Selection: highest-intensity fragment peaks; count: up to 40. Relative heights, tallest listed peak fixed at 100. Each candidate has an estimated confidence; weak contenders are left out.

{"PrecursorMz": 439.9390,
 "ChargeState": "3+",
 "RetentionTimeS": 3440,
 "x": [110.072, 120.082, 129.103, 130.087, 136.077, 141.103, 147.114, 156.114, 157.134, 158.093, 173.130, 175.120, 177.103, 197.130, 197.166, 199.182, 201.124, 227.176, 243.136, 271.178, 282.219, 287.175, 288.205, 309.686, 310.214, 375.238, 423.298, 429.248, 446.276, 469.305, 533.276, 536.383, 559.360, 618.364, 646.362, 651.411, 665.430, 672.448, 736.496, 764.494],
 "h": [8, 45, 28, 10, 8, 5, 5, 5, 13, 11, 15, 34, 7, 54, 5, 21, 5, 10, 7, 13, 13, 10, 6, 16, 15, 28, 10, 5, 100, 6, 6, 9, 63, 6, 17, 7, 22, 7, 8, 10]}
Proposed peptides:
1) AEKGFLLLASLR (99%)
Formula: C61H104N16O16 | Intensity explained: 58% | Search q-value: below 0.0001 | Protein's organism: Homo sapiens | Precursor neutral mass: 1316.795 Da
Peak labels:
120.082  imm F
158.093  y1-NH3
173.130  internal SL-CO
175.120  y1
199.182  internal LL-CO
201.124  internal SL
227.176  internal LL
271.178  y2-NH3
288.205  y2
375.238  y3
429.248  y4-NH3
446.276  y4
533.276  b5
559.360  y5
618.364  a6
646.362  b6
672.448  y6

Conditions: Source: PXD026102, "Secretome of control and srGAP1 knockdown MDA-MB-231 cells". The sample comes from Homo sapiens. Experimental condition: strain: MDA-MB-231; material: conditioned medium (secretome); health: breast cancer; time: 48 h conditioning. Digestion of the proteins employed trypsin. The peptides were measured on Q Exactive HF.